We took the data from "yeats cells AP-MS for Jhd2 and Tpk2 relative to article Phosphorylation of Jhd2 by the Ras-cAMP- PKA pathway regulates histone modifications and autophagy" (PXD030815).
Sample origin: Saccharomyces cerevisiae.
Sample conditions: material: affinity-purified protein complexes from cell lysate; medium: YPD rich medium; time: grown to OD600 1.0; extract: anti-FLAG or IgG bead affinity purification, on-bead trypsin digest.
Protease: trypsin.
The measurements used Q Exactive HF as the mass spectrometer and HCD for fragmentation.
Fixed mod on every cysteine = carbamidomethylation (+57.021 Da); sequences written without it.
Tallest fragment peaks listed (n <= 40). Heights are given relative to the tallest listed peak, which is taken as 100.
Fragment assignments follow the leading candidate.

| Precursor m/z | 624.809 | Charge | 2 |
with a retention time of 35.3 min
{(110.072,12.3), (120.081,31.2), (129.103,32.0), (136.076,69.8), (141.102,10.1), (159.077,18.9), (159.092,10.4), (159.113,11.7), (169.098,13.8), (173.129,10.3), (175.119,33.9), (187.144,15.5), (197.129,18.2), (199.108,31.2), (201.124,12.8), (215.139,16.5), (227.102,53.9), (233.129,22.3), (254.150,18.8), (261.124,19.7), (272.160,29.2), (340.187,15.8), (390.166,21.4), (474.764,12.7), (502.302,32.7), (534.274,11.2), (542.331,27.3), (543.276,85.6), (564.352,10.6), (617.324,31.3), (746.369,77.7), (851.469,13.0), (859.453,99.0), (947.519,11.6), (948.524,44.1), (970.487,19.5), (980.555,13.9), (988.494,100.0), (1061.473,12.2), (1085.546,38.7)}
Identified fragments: 136.076 = imm. Y | 175.119 = y1 | 199.108 = int. PE-CO | 227.102 = int. PE | 233.129 = a2 | 261.124 = b2 | 340.187 = int. PEI | 390.166 = b3 | 502.302 = y4 | 534.274 = y9-H2O^2 | 543.276 = y9^2 | 617.324 = y5 | 746.369 = y6 | 859.453 = y7 | 970.487 = y8-H2O | 988.494 = y8 | 1085.546 = y9
Possible peptides:
#1 YPEIEDLVDR: 99%
Modified residues: none
Molecular formula: C55H85N13O20
Organism: Saccharomyces cerevisiae
Precursor neutral mass: 1247.603 Da
Termini: one end was not made by the enzyme
Order not fixed by the main ion series: L7-D9